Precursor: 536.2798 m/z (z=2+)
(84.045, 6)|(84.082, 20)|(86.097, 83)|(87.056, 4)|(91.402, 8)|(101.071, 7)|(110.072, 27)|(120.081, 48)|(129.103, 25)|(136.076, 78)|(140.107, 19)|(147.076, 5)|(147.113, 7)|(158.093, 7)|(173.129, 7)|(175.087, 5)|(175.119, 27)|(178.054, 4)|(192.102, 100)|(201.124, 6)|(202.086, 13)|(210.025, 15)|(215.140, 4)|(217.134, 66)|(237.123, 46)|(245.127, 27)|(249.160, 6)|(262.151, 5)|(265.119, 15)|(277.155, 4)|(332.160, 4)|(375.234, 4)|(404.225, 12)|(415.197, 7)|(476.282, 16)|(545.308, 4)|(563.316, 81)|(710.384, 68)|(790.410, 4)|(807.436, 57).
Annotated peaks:
86.097: imm. L/I
120.081: imm. F
136.076: imm. Y
158.093: y(1)-NH3
173.129: internal IS-CO
175.119: y(1)
201.124: internal IS
215.140: internal TI
237.123: a(2)
245.127: y(2)-NH3
262.151: y(2)
265.119: b(2)
332.160: internal PFS
375.234: y(3)
404.225: y(7)^2
476.282: y(4)
545.308: y(5)-H2O
563.316: y(5)
710.384: y(6)
790.410: y(7)-NH3
807.436: y(7)
First choice: YTPFSTISR [high]
Mods: none
Theoretical neutral mass: 1070.5397 Da
Precursor mass error: +5.0 ppm
Matched intensity: 63%
Backbone bonds with an ion: 7 of 8
Measured neutral mass: 1070.545 Da
Stretches of unproven order: Y1-T2

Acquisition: Species: Glycine max. Conditions of this sample: strain: Williams 82; material: stem; genotype: GmIFS2-YFP transgenic; treatment: Sclerotinia sclerotiorum infection; extract: anti-GFP co-immunoprecipitation. The peptides result from digestion with trypsin. Acquisition instrument: Q Exactive.